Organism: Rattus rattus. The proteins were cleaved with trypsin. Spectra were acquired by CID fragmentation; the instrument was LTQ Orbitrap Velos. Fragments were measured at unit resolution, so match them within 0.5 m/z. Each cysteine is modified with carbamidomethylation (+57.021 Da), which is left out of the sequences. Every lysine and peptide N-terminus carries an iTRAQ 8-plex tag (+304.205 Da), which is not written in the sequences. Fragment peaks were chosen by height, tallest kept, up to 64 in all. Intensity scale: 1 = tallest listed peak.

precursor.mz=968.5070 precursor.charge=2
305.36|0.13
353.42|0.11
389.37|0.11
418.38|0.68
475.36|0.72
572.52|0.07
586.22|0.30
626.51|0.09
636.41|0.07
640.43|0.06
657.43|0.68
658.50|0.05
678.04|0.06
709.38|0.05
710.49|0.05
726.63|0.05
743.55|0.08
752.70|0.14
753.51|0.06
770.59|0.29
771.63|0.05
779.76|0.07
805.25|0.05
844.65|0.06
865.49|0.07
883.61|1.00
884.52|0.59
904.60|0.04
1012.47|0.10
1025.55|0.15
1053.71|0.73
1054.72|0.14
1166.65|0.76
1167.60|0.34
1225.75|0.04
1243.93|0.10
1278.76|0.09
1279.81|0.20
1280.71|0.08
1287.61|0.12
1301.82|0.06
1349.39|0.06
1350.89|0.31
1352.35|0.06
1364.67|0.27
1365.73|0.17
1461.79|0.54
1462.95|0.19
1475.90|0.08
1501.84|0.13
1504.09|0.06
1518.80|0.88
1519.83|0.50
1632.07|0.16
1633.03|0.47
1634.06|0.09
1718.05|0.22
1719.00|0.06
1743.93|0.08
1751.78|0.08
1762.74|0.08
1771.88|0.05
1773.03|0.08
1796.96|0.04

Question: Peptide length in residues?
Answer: The peptide is 16 residues long.

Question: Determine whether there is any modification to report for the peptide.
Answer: No.

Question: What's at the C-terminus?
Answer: Arginine, R.

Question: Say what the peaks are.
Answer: 418.38 (b1 or y3), 475.36 (b2), 572.52 (b3), 586.22 (y5), 640.43 (y6-NH3), 657.43 (y6), 658.50 (y6 isotope), 752.70 (b5-H2O), 770.59 (b5), 771.63 (b5 isotope), 865.49 (y8-H2O), 883.61 (y8), 884.52 (y8 isotope), 1012.47 (y9), 1053.71 (b8), 1054.72 (b8 isotope), 1166.65 (y11), 1167.60 (y11 isotope), 1279.81 (b10), 1280.71 (b10 isotope), 1350.89 (b11), 1364.67 (y13), 1365.73 (y13 isotope), 1461.79 (y14), 1462.95 (y14 isotope), 1501.84 (y15-NH3 or b13-NH3), 1518.80 (y15), 1519.83 (y15 isotope), 1743.93 (b15-H2O)

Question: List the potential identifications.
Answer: LGPPTPGEPEAPAQDR
Probability: 99%
Lower-ranked matches: none

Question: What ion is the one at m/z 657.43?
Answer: m/z 657.43 represents y6, namely the last 6 residues (APAQDR), charge 1+.

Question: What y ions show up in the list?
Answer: y5, y6, y8, y9, y11, y13, y14 and y15.

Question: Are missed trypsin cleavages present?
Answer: Count: 0.